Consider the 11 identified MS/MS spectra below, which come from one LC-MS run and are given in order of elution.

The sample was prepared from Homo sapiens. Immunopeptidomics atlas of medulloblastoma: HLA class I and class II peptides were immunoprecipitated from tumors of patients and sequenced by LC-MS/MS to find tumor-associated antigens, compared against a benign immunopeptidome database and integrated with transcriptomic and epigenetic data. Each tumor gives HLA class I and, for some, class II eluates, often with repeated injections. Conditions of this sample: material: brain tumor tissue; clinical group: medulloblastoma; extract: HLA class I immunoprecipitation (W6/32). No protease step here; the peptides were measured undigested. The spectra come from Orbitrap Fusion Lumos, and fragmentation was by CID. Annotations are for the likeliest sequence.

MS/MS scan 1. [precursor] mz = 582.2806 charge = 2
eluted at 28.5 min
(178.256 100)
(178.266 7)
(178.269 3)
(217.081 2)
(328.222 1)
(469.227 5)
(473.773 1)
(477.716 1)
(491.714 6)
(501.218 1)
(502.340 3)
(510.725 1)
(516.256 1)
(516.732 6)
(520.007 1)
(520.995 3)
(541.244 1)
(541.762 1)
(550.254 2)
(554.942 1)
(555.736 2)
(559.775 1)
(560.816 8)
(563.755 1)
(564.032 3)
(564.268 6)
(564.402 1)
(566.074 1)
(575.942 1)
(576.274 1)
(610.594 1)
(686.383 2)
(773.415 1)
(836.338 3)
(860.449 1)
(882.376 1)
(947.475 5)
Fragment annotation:
217.081	b2
328.222	y3
516.732	b10++
686.383	y6
773.415	y7
836.338	b8
860.449	y8
947.475	y9
Best candidate: SESSSSDRPVL
Confidence: 0.90
Other contenders: none close
Modified residues: none; Elemental formula: C46H78N14O21; Mass error: +0.0 ppm

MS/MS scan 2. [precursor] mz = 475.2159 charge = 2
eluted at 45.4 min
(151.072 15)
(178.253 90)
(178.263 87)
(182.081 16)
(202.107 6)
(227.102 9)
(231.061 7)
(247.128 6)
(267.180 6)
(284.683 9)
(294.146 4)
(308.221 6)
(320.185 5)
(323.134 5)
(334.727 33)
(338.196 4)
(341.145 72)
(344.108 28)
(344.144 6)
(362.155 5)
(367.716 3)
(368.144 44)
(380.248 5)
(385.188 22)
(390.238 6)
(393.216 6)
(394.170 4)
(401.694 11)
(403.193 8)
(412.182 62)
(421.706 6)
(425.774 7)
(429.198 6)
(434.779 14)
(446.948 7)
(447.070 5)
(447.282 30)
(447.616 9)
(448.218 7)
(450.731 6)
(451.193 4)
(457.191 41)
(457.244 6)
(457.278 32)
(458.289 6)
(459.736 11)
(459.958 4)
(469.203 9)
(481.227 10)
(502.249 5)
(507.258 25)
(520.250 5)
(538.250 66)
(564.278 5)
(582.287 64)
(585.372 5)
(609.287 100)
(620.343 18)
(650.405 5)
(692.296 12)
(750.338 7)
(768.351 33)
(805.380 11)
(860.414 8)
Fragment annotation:
182.081	y1
227.102	int(PE)
323.134	b4-H2O
341.145	b4
368.144	y3
394.170	b5-H2O
412.182	b5
451.193	b6-H2O
469.203	b6
481.227	y4
538.250	y5
564.278	b7-H2O
582.287	b7
609.287	y6
750.338	b9-H2O
768.351	b9
Best candidate: GGPEAGLGEY
Confidence: 0.99
Other contenders: none close
Modified residues: none; Elemental formula: C41H60N10O16; Mass error: -1.7 ppm
Further peaks fit a co-eluting peptide: REYQDLLNVKM[Oxidation]/3 at m/z 475.58, with y2 294.146, y3 393.216, y4 507.258, y5 620.343, b5 692.296, b6 805.380

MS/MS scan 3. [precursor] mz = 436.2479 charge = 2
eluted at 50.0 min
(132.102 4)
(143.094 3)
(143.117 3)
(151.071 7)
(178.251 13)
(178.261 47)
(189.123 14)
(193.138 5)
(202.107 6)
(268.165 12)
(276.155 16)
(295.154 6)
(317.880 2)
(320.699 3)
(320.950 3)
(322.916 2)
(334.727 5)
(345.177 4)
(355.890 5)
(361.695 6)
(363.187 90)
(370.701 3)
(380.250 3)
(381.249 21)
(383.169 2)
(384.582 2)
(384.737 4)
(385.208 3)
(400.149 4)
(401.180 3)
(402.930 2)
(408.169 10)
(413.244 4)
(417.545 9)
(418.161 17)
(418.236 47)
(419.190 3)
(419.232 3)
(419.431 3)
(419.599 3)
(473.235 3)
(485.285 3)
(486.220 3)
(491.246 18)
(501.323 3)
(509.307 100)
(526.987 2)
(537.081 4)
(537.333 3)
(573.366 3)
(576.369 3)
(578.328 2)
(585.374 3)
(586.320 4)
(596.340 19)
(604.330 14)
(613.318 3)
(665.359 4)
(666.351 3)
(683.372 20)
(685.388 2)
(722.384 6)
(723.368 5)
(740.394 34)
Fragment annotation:
132.102	y1
189.123	y2
268.165	b3
276.155	y3
345.177	y4-H2O
363.187	y4
381.249	b4
473.235	y5-H2O
491.246	y5
509.307	b5
578.328	b6-H2O
586.320	y6-H2O
596.340	b6
604.330	y6
665.359	b7-H2O
666.351	b7-NH3
683.372	b7
685.388	y7-H2O
722.384	b8-H2O
723.368	b8-NH3
740.394	b8
Best candidate: PAVLQSSGL
Confidence: 0.99
Other contenders: none close
Modified residues: none; Elemental formula: C38H66N10O13; Mass error: +0.2 ppm

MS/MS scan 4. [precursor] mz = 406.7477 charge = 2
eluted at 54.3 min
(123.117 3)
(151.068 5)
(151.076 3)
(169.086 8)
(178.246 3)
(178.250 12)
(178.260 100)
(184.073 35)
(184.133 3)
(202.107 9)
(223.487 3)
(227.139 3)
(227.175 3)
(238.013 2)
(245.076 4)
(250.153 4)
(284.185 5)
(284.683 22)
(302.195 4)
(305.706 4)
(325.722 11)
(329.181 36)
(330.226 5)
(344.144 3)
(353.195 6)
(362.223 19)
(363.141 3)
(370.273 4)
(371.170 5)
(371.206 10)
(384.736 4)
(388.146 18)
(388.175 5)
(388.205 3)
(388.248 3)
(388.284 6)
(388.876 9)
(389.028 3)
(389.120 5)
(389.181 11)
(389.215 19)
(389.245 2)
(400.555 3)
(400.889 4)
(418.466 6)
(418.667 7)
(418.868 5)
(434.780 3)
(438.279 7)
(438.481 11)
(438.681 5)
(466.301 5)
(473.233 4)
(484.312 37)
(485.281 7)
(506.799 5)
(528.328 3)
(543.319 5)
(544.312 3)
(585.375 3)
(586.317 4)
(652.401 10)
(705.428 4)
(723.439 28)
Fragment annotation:
227.175	b2
329.181	y4
466.301	b5-H2O
473.233	y6
484.312	b5
586.317	y7
652.401	b7
705.428	b8-H2O
723.439	b8
Best candidate: LLLGSPAAA
Confidence: 0.99
Other contenders: none close
Modified residues: none; Elemental formula: C37H65N9O11; Mass error: +0.6 ppm

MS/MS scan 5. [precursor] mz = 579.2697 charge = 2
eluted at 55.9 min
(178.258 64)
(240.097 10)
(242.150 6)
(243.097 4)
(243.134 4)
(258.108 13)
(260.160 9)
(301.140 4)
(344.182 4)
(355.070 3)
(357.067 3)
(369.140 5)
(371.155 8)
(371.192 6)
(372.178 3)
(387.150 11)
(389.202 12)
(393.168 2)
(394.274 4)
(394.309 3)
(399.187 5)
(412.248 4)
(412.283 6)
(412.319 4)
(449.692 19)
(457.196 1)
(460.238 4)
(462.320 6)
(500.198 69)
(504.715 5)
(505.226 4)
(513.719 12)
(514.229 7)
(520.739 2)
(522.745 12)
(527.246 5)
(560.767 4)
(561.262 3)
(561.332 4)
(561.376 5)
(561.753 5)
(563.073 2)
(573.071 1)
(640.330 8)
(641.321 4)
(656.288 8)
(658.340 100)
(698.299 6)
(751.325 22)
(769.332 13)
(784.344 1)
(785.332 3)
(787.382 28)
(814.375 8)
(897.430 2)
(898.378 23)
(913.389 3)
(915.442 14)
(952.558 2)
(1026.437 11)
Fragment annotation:
240.097	int(EQ-H2O)
242.150	y2-H2O
243.097	b2
243.134	y2-NH3
258.108	int(EQ)
260.160	y2
369.140	int(EQE-H2O)
371.155	b3
371.192	y3-H2O
372.178	y3-NH3
387.150	int(EQE)
389.202	y3
399.187	int(EPTA)
460.238	y4
500.198	b4
527.246	int(PTAEQ)
640.330	y6-H2O
658.340	y6
698.299	b6
751.325	b7-H2O
769.332	b7
787.382	y7
897.430	y8-H2O
898.378	b8
915.442	y8
1026.437	b9
Best candidate: [Acetyl]-AEQEPTAEQL
Confidence: 0.99
Other contenders: none close
Modified residues: acetylation on the N-terminus; Elemental formula: C48H76N12O21; Mass error: +0.0 ppm

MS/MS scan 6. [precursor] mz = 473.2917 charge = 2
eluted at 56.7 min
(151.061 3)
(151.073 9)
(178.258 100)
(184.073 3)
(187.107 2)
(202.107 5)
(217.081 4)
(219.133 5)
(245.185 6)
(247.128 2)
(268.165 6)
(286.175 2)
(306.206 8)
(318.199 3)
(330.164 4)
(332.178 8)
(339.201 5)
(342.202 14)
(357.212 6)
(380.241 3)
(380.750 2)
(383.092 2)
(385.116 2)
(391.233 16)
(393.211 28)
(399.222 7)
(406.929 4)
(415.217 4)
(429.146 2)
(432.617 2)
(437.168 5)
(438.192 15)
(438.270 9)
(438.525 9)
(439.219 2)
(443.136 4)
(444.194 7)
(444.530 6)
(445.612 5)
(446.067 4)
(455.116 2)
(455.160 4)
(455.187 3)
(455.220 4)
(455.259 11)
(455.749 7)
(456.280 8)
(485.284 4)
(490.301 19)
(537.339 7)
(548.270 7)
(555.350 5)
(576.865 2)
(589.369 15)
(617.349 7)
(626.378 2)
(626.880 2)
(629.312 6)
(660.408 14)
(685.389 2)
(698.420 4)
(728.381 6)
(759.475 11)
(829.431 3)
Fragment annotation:
187.107	b2
268.165	b3-H2O
286.175	b3
339.201	b4-H2O
357.212	b4
380.241	y7++
391.233	y3
438.270	b5-H2O
456.280	b5
490.301	y4
537.339	b6-H2O
555.350	b6
589.369	y5
660.408	y6
759.475	y7
Best candidate: VSVAVVPKF
Confidence: 0.99
Other contenders: none close
Modified residues: none; Elemental formula: C46H76N10O11; Mass error: -0.7 ppm

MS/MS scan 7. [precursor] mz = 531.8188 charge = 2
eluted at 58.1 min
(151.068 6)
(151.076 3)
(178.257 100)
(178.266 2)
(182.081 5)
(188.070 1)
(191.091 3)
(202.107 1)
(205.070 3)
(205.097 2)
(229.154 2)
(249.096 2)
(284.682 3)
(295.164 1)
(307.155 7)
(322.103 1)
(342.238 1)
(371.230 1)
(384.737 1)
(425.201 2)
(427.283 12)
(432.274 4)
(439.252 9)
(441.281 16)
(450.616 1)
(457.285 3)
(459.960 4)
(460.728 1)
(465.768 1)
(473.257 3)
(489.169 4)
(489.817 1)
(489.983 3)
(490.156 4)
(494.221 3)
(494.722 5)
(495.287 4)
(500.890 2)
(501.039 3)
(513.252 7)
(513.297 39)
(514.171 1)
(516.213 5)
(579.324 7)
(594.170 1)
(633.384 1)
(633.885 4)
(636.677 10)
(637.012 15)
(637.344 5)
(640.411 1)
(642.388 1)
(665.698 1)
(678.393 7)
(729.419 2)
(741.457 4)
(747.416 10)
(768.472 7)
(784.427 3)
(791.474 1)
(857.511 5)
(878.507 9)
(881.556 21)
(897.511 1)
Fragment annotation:
182.081	y1
295.164	y2
384.737	b7++
432.274	b8-H2O++
441.281	b8++
579.324	y4
640.411	b6
678.393	y5
768.472	b7
791.474	y6
878.507	y7
881.556	b8
Best candidate: ALSLVRQLY
Confidence: 0.99
Other contenders: none close
Modified residues: none; Elemental formula: C49H83N13O13; Mass error: -0.3 ppm

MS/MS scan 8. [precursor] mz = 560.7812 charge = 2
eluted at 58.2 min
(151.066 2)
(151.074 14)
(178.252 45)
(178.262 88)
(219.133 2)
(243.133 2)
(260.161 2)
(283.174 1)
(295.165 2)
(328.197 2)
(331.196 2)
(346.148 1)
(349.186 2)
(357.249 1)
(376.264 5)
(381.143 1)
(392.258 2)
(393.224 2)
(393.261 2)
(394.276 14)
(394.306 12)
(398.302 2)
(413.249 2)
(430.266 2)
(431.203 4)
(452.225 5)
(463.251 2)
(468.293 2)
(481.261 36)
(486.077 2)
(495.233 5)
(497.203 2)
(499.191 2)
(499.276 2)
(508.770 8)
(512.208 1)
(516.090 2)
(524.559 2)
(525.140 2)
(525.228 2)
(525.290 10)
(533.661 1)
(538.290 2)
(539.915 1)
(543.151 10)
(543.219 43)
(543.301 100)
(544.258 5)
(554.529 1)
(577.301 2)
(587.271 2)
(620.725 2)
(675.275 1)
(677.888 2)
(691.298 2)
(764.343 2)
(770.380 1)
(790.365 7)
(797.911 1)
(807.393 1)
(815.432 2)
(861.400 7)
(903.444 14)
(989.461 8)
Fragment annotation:
243.133	y2-NH3
260.161	y2
331.196	y3
430.266	y4
544.258	b5
577.301	y5
691.298	b6
790.365	b7
807.393	y7
861.400	b8
903.444	y8-NH3
989.461	b9
Best candidate: AEITEM[Oxidation]VAQL
Confidence: 0.90
Other contenders: none close
Modified residues: oxidation on M6; Elemental formula: C47H81N11O18S; Mass error: -0.3 ppm

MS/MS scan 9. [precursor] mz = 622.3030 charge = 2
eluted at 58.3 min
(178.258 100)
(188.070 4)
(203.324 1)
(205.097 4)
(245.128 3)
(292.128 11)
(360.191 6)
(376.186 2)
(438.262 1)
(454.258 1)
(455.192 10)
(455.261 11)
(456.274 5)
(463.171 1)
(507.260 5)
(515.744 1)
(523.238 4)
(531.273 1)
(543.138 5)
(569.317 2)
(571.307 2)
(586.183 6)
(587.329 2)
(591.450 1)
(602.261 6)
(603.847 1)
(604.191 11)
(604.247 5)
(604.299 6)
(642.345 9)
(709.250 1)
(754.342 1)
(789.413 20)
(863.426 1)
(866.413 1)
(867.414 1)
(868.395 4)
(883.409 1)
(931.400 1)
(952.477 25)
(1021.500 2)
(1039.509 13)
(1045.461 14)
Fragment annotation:
205.097	y1
292.128	y2
455.192	y3
523.238	y8++
571.307	b5
602.261	y4
642.345	b6
789.413	b7
952.477	b8
1021.500	b9-H2O
1039.509	b9
1045.461	y8
Best candidate: VVKEDAFYSW
Confidence: 0.99
Other contenders: none close
Modified residues: none; Elemental formula: C60H82N12O17; Mass error: -0.5 ppm

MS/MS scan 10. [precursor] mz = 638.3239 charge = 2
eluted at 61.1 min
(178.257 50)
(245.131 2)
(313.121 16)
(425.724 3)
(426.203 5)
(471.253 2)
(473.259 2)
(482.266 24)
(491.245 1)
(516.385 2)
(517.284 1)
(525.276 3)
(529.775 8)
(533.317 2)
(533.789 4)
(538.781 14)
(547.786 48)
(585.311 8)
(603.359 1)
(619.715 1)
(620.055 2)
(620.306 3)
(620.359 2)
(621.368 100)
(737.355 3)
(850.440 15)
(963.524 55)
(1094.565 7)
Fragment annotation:
245.131	int(LM)
313.121	y2
425.724	b8++
426.203	y3
473.259	b9-H2O++
482.266	b9++
538.781	b10-H2O++
547.786	b10++
737.355	b7
850.440	b8
963.524	b9
1094.565	b10
Best candidate: RTFSSSALLMY
Confidence: 0.90
Other contenders: none close
Modified residues: none; Elemental formula: C57H90N14O17S; Mass error: +0.3 ppm

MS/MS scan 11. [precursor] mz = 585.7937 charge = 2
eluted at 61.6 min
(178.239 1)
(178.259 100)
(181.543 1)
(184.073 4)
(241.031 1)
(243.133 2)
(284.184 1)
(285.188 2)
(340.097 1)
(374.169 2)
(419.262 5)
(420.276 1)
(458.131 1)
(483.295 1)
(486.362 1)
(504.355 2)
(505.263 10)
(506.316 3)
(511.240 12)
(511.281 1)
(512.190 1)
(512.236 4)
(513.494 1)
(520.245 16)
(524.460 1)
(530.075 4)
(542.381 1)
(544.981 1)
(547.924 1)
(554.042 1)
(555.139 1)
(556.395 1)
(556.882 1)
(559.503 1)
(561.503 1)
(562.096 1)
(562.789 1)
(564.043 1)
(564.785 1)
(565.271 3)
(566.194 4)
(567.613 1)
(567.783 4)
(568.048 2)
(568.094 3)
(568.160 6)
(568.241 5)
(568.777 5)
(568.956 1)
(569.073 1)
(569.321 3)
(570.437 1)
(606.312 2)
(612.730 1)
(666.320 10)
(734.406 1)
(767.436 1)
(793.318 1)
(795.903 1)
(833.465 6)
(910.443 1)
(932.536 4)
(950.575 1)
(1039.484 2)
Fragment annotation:
243.133	y2-H2O
374.169	int(PFE)
505.263	y4
511.240	b9-H2O++
520.245	b9++
565.271	b5
606.312	y5
666.320	b6
910.443	b8
1039.484	b9
Best candidate: HEALNTPFEL
Confidence: 0.90
Other contenders: none close
Modified residues: none; Elemental formula: C53H79N13O17; Mass error: +1.0 ppm